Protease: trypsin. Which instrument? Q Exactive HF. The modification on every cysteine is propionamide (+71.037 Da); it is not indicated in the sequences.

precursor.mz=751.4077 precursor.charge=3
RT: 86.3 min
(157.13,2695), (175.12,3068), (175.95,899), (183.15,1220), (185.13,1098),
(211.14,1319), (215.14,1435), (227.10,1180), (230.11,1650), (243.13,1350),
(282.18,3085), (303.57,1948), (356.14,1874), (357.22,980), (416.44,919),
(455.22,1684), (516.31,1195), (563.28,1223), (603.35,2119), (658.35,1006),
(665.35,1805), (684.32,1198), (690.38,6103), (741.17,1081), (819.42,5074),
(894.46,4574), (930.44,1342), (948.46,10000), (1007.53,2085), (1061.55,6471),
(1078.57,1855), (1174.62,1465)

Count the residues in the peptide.
It contains 20 residues.

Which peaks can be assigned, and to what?
175.12 [y1+ +R], 516.31 [y4+ +DLI], 603.35 [y5+ +S], 690.38 [y6+ +S], 819.42 [y7+ +E], 948.46 [y8+ +E], 1061.55 [y9+ +L], 1174.62 [y10+ +I], 185.13 [b2+ +AL], 282.18 [b3+ +P], 1078.57 [b10+], 157.13 [a2+], 183.15 [int LP-CO], 211.14 [int LP], 215.14 [int LE-CO], 227.10 [int PE], 230.11 [int TQ], 243.13 [int LE], 356.14 [int PEE], 455.22 [int PEEV], 665.35 [int PLPEEV], 684.32 [int PEEVTQ]

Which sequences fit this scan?
ALPLPEEVTQILEESSDLIR
Confidence in the match: 99%
Not ruled out: none